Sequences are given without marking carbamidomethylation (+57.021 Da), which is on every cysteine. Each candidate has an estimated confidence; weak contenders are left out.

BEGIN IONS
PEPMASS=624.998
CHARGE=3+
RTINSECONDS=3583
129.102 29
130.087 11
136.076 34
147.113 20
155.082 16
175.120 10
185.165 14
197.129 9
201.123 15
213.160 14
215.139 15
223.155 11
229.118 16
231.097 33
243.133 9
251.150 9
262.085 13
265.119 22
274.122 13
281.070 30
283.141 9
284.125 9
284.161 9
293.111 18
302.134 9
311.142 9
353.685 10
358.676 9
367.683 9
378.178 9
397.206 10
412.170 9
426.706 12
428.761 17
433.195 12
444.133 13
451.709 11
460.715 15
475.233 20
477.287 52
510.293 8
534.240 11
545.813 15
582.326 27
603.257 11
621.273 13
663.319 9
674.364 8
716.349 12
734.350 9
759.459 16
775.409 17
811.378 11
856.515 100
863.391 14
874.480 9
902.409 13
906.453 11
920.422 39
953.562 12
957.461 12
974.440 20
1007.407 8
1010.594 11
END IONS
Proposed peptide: TGHHTSLEGPPGEILTVK
Assignment confidence: almost certain, 99%
Competing matches: none close
Mods: none
Formula: C82H133N23O27
Calculated monoisotopic mass: 1871.9741 Da
Matched intensity: 54%
Bonds covered: 9 of 17
Ions assigned: y1-18 129.102, y1-17 130.087, y1 147.113, int. GP 155.082, int. LT-18 197.129, int. SL 201.123, int. LT 215.139, int. LE 243.133, int. EGP 284.125, b6-18^2 302.134, b6^2 311.142, b7-18^2 358.676, b7^2 367.683, int. LEGP 397.206, y8^2 428.761, b4 433.195, b9-18^2 451.709, b9^2 460.715, y9^2 477.287, int. PGEIL 510.293, b5 534.240, b6-18 603.257, b6 621.273, b7-18 716.349, b7 734.350, y7 759.459, y8 856.515, b8 863.391, b9-18 902.409, b9 920.422, y9 953.562, y10 1010.594

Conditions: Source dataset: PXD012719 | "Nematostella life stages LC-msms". Sample origin: Nematostella vectensis. The digesting enzyme was trypsin. Recorded with HCD fragmentation (instrument: Q Exactive).